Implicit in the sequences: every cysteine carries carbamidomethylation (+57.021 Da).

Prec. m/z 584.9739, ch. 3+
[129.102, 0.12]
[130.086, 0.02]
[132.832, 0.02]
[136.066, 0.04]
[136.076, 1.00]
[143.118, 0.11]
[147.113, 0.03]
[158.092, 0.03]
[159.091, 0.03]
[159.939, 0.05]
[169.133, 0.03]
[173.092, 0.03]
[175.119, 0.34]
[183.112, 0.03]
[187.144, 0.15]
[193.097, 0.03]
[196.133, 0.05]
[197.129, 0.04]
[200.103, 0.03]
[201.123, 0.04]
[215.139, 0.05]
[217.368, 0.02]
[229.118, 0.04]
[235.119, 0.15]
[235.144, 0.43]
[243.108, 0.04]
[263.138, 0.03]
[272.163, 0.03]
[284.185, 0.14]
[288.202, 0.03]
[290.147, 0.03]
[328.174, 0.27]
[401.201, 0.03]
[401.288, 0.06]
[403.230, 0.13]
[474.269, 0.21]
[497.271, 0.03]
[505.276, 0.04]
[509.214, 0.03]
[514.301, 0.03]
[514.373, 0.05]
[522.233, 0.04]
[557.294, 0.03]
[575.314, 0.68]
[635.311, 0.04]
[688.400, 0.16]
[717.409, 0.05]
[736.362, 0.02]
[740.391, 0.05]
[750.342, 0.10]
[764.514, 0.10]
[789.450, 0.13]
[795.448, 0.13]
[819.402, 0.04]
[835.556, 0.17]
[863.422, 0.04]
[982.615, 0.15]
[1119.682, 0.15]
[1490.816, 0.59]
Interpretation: LDPHTGELTTLTALDR (near certain, 99%)
Chemical formula: C75H125N21O27
Theoretical neutral mass: 1751.9054 Da
Precursor error: -3.1 ppm
Bonds covered: 10 of 15
Protein match: Protocadherin Fat 2 (FAT2, Q9NYQ8)
Position in protein: 3060-3075
Precursor neutral mass: 1751.900 Da
Order not shown by the fragments: L1-D2, P3-E7
Peak labels:
mz,ion
158.092,y1-NH3
175.119,y1
201.123,a2
229.118,b2
290.147,y2
401.201,internal TGEL
403.230,y3
474.269,y4
522.233,internal PHTGE
575.314,y5
635.311,internal PHTGEL
688.400,y6
750.342,b7
789.450,y7
863.422,b8

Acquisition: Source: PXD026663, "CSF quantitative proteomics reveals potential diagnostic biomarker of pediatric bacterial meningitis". Species of origin: Homo sapiens. Sample conditions: material: cerebrospinal fluid. Protease for the digest: trypsin. The instrument was Q Exactive. Where isotope peaks gave a fragment's charge, it was converted to its singly charged m/z.